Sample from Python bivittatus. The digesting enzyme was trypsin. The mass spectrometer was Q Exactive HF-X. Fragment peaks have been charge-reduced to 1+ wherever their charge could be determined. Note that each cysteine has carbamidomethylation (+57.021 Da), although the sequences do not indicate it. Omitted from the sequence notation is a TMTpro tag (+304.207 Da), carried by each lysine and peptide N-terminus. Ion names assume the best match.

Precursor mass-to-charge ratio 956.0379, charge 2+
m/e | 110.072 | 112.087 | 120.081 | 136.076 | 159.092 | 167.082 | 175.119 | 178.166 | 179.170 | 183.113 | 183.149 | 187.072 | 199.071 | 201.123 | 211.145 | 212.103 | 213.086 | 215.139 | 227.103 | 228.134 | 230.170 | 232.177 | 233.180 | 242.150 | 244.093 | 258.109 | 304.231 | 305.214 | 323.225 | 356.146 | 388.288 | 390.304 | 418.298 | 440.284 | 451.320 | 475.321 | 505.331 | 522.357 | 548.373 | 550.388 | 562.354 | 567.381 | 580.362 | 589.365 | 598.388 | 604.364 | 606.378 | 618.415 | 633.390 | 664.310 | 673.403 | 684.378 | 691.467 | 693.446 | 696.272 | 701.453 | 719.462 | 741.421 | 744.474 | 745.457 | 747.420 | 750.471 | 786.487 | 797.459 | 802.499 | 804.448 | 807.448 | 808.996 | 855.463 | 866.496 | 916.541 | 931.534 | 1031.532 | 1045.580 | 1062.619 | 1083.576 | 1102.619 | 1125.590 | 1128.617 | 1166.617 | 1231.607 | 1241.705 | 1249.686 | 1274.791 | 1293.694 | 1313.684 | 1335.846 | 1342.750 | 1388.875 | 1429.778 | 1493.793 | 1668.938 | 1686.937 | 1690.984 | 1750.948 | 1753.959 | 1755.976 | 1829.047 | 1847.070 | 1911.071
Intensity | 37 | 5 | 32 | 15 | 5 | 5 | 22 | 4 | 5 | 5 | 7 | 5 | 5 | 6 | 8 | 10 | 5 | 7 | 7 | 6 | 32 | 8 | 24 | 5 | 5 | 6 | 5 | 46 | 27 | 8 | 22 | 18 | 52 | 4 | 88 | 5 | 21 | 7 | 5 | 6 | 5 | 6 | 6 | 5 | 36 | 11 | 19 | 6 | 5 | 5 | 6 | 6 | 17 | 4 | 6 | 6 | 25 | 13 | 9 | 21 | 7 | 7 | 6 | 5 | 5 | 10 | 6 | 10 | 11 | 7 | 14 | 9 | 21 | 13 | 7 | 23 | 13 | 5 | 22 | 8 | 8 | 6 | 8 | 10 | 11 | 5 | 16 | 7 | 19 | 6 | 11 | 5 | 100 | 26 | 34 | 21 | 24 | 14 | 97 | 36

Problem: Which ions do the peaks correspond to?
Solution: 451.320 (y1), 598.388 (y2), 745.457 (y3), 931.534 (y4), 1045.580 (y5), 418.298 (b1), 505.331 (b2), 606.378 (b3), 719.462 (b4), 866.496 (b5), 1166.617 (b7), 1313.684 (b8), 1128.617 (y6-CH4SO), 1241.705 (y7-CH4SO), 1342.750 (y8-CH4SO), 1429.778 (y9-CH4SO), 701.453 (b4-H2O), 802.499 (b5-CH4SO), 916.541 (b6-CH4SO), 1102.619 (b7-CH4SO), 1249.686 (b8-CH4SO), 390.304 (a1), 691.467 (a4), 1911.071 (parent), 120.081 (immonium F), 159.092 (immonium W), 305.214 (cleaved tag)

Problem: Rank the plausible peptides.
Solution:
1. LSTIM(+15.99)NWFFK (0.99)

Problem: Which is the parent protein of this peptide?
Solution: ATP synthase subunit a (U3NE46), residues 42 to 51; it is shared, with other genes numbering 1.

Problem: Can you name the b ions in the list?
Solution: b1, b2, b3, b4, b5, b7 and b8.